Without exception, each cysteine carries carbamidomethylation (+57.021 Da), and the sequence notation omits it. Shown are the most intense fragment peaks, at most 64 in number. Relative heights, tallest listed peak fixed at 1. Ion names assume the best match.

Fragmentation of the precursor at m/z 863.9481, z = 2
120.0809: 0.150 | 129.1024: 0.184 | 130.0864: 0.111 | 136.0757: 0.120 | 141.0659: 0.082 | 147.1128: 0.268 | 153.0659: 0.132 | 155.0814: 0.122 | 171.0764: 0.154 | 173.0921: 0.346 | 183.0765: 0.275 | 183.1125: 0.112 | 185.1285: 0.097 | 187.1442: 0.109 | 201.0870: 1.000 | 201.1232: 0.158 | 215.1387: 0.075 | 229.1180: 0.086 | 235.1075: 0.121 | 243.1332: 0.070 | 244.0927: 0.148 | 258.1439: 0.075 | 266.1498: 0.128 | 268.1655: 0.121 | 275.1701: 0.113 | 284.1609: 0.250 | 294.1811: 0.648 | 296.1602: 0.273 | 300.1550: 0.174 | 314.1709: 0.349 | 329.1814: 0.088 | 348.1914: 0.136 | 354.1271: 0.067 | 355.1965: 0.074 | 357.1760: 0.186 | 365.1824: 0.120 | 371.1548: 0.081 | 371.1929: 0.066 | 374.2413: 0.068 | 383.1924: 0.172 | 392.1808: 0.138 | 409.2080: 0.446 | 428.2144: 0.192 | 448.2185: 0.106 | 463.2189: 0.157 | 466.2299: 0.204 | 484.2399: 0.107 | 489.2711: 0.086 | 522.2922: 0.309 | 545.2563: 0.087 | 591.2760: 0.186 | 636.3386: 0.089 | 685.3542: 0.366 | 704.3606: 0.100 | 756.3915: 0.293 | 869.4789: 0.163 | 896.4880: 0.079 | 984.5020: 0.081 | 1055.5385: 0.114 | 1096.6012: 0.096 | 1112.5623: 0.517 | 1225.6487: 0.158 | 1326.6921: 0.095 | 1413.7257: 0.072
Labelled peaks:
- y1, 147.1128
- y2, 294.1811
- y3, 409.2080
- y4, 522.2922
- y5, 685.3542
- y6, 756.3915
- y7, 869.4789
- y8, 984.5020
- y9, 1055.5385
- y10, 1112.5623
- y11, 1225.6487
- y12, 1326.6921
- y13, 1413.7257
- b2, 201.0870
- b3, 314.1709
- y1-H2O, 129.1024
- y1-NH3, 130.0864
- y3-NH3, 392.1808
- b2-H2O, 183.0765
- b3-H2O, 296.1602
- b4-H2O, 383.1924
- b5-H2O, 484.2399
- a2, 173.0921
- internal LS-H2O, 183.1125
- internal AL, 185.1285
- internal TL-CO, 187.1442
- internal LS, 201.1232
- internal TL, 215.1387
- internal DI, 229.1180
- internal AY, 235.1075
- internal GAD, 244.0927
- internal ADI, 300.1550
- internal IAY, 348.1914
- internal LGAD, 357.1760
- internal ADIA, 371.1929
- internal DIAY, 463.2189
- F immonium, 120.0809
- Y immonium, 136.0757
Rank 1: EALSTLGADIAYIDFK 99%
Theoretical neutral mass: 1725.8825 Da
Precursor error: -0.5 ppm
Bonds covered: 14 of 15
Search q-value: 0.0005
Source protein: La protein homolog (LOC118273541, A0A2H1VAV5)
Neutral mass: 1725.882 Da
Stretches of unproven order: E1-A2

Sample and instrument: The study's record names Spodoptera frugiperda and Trichoplusia ni. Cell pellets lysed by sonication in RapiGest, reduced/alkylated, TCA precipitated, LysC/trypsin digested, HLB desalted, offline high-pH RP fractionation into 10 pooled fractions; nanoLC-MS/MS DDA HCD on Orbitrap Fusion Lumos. Conditions of this sample: strain: Sf21; material: cells; extract: tryptic peptides, high pH reversed-phase prefractionated; method: MaxQuant Andromeda peak list, HCD FTMS. The protease here was trypsin. Charge deconvolution was applied to those fragments whose charge was readable.